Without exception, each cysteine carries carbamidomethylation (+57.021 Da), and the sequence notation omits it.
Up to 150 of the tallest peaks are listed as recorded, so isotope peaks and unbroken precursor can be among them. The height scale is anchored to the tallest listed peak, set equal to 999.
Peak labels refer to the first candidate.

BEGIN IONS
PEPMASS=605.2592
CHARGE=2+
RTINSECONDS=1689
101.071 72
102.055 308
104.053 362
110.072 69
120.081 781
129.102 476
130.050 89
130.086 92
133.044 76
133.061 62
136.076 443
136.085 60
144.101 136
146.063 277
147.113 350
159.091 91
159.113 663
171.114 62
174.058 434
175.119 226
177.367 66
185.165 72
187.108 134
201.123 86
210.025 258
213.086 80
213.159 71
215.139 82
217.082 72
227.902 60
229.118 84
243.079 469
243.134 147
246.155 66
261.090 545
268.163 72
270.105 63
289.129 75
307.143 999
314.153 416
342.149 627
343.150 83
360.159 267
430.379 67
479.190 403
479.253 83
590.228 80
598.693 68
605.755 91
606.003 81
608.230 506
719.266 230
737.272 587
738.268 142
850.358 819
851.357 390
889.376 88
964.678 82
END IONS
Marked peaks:
ion	m/z
y2+	307.143
y7+	850.358
internal SV-CO	159.113
b3-H2O+	342.149
y6+	737.272
b2+	261.090
y5+	608.230
y1-H2O+	129.102
b2-H2O+	243.079
b1+	174.058
y4+	479.190
y7+ isotope	851.357
imm. M	104.053
y1+	147.113
imm. E	102.055
a1+	146.063
b3+	360.159
y6-H2O+	719.266
internal IE	243.134
internal SV	187.108
y1-NH3+	130.086
b3-H2O+ isotope	343.150
internal IE-CO	215.139
y5-H2O+	590.228
imm. C(cam)	133.044
internal VI-CO	185.165
internal VI	213.159
First choice: (ac)-MSVIEEGDCK
Posterior probability: 0.99
Modifications: acetylation on the N-terminus; Molecular formula: C48H80N12O20S2; Explained intensity: 69%; Backbone bonds with an ion: 8 of 9; Taxon: Homo sapiens; Order taken from the database: G7-D8

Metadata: The sample is from Homo sapiens. Sample conditions: run type: fraction series; material: post-mortem brain tissue; clinical group: dementia; fraction: ERLIC fraction 16. Protease: trypsin. The technique used to fragment the peptides was HCD.